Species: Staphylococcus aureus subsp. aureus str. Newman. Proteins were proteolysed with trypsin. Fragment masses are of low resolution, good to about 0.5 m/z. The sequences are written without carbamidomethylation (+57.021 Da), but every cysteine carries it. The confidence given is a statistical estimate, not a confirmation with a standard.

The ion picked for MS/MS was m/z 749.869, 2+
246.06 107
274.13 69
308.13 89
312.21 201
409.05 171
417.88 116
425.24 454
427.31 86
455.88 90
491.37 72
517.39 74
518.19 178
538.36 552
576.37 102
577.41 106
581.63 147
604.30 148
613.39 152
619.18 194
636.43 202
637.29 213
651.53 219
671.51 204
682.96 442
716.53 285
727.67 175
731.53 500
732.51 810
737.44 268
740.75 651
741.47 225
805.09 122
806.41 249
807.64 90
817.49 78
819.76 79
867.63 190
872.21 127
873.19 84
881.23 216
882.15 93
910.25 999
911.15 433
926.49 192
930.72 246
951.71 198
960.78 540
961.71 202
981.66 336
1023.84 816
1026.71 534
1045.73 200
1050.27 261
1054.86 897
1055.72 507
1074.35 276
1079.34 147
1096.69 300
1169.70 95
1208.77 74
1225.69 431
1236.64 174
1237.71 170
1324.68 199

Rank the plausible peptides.
#1 CIEDNDTIIIHR | confident

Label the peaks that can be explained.
b2 (274.13); y2 (312.21); y3 (425.24); y8 2+ (491.37); b4 (518.19); y4 (538.36); a5 (604.30); y10 2+ (613.39); y5 (651.53); precursor-H2O 2+ (740.75); y7 (867.63); y8 (981.66); y9 (1096.69); b10-H2O (1169.70); y10-NH3 (1208.77); y10 (1225.69); b11 (1324.68)

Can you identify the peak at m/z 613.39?
m/z 613.39: y10 2+, the last 10 residues (EDNDTIIIHR), charge 2+.

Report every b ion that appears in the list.
b2, b4 and b11.

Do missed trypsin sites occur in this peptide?
No missed cleavages.

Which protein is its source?
RecJ-like phosphoesterase (NWMN_1598, A0A0H3K906), residues 11 to 22.